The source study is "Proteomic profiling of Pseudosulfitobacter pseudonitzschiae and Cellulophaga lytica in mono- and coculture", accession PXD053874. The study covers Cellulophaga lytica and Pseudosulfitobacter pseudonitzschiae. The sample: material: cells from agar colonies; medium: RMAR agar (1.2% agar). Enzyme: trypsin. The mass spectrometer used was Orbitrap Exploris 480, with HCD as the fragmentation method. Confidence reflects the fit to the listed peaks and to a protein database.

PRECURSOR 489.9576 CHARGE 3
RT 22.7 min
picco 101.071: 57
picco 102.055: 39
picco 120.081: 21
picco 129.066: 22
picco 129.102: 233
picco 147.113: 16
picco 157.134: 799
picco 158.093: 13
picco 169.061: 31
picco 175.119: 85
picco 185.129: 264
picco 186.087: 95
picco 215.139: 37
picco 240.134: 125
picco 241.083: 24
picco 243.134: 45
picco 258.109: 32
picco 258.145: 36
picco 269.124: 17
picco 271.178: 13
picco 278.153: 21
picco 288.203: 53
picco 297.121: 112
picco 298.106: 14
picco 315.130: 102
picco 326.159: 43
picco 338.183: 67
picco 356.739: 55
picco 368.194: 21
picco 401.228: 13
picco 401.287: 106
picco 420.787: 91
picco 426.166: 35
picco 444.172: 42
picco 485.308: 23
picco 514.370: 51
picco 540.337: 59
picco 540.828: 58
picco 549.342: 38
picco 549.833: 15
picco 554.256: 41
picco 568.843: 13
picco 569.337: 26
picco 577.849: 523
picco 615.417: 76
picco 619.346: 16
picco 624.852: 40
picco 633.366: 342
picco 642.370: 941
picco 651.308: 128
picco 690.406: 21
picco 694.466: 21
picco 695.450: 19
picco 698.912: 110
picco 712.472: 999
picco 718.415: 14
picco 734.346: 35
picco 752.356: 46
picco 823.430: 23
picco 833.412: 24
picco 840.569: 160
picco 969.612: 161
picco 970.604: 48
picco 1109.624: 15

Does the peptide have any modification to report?
None to report.

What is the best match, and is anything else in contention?
ALEGQEKPTIILR (confidence 99%)

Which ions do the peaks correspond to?
* 101.071 = imm Q
* 102.055 = imm E
* 157.134 = a2
* 158.093 = y1-NH3
* 175.119 = y1
* 185.129 = b2
* 186.087 = internal GQ
* 215.139 = internal TI
* 240.134 = internal EK-H2O
* 243.134 = internal LE
* 258.109 = internal QE
* 258.145 = internal EK
* 271.178 = y2-NH3
* 288.203 = y2
* 297.121 = internal EGQ-H2O
* 315.130 = internal EGQ
* 356.739 = y6 2+
* 401.287 = y3
* 420.787 = y7 2+
* 444.172 = internal EGQE
* 485.308 = y8 2+
* 514.370 = y4
* 540.337 = y9-H2O 2+
* 540.828 = y9-NH3 2+
* 549.342 = y9 2+
* 568.843 = y10-H2O 2+
* 569.337 = y10-NH3 2+
* 577.849 = y10 2+
* 615.417 = y5
* 633.366 = y11-H2O 2+
* 642.370 = y11 2+
* 694.466 = y6-H2O
* 695.450 = y6-NH3
* 698.912 = y12 2+
* 712.472 = y6
* 840.569 = y7
* 969.612 = y8

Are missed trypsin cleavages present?
None were missed.